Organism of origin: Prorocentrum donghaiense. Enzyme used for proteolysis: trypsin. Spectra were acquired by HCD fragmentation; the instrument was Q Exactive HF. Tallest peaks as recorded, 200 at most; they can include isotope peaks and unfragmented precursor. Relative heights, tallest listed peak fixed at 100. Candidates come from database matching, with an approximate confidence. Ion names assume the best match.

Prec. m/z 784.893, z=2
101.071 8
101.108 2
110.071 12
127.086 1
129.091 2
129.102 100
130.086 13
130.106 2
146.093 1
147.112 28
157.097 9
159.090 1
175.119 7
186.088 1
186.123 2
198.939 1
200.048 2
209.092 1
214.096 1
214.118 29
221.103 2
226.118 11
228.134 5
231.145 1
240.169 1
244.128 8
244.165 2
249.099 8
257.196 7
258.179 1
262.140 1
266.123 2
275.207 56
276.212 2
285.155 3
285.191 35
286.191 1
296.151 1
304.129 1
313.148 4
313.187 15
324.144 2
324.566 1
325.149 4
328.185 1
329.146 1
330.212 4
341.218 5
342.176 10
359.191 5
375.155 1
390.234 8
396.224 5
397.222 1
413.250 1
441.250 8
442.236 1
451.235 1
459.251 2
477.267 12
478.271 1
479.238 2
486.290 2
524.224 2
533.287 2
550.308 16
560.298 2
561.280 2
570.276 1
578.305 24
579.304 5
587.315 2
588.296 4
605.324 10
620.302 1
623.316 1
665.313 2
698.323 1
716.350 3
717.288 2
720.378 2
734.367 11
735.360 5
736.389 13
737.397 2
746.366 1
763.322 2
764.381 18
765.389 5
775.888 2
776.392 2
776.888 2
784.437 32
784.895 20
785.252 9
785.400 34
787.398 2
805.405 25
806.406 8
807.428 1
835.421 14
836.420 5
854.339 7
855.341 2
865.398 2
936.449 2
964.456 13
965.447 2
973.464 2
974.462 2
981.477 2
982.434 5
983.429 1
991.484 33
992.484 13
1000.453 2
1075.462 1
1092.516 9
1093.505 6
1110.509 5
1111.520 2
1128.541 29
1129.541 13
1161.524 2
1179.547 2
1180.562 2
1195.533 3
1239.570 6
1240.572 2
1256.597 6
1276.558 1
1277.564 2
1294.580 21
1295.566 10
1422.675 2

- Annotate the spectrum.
  101.071 → Imm-Q
101.108 → Imm-K
110.071 → Imm-H
129.102 → a2
130.086 → y1-NH3
130.106 → a2 iso1
147.112 → y1
157.097 → b2
159.090 → Imm-W
186.123 → a3
214.118 → b3
228.134 → internal VQ
244.128 → internal DK
257.196 → y2-H2O
258.179 → y2-NH3
266.123 → internal QH
275.207 → y2
276.212 → y2 iso1
285.155 → internal GVQ
285.191 → a4
286.191 → a4 iso1
296.151 → internal HW-CO
313.187 → b4
324.144 → internal HW
329.146 → internal AEQ
342.176 → internal GGVQ
390.234 → y3
413.250 → a5
441.250 → b5
459.251 → y4-H2O
477.267 → y4
478.271 → y4 iso1
524.224 → internal HWAE
550.308 → a6
560.298 → b6-H2O
561.280 → b6-NH3
578.305 → b6
579.304 → b6 iso1
587.315 → y5-H2O
588.296 → y5-NH3
605.324 → y5
716.350 → y6-H2O
734.367 → y6
735.360 → y13^2+
736.389 → a7
737.397 → a7 iso1
746.366 → b7-H2O
764.381 → b7
765.389 → b7 iso1
775.888 → precursor-H2O^2+
776.392 → precursor-H2O^2+ iso1
776.888 → precursor-H2O^2+ iso2
784.895 → precursor^2+
785.400 → precursor^2+ iso1
787.398 → y7-H2O
805.405 → y7
806.406 → y7 iso1
807.428 → a8
835.421 → b8
836.420 → b8 iso1
964.456 → b9
973.464 → y8-H2O
974.462 → y8-H2O iso1
991.484 → y8
992.484 → y8 iso1
1092.516 → b10
1128.541 → y9
1129.541 → y9 iso1
1179.547 → b11
1239.570 → y10-NH3
1240.572 → y10-NH3 iso1
1256.597 → y10
1276.558 → b12-H2O
1294.580 → b12
1422.675 → b13

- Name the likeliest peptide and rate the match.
  VGGVQHWAEQSDKK
ID confidence: 99%

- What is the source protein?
  phosphoserine transaminase (PCOR1329_LOCUS79045, A0ABN9XR52, Prorocentrum cordatum), residues 261 to 274.

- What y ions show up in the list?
  y1, y2, y3, y4, y5, y6, y7, y8, y9, y10 and y13.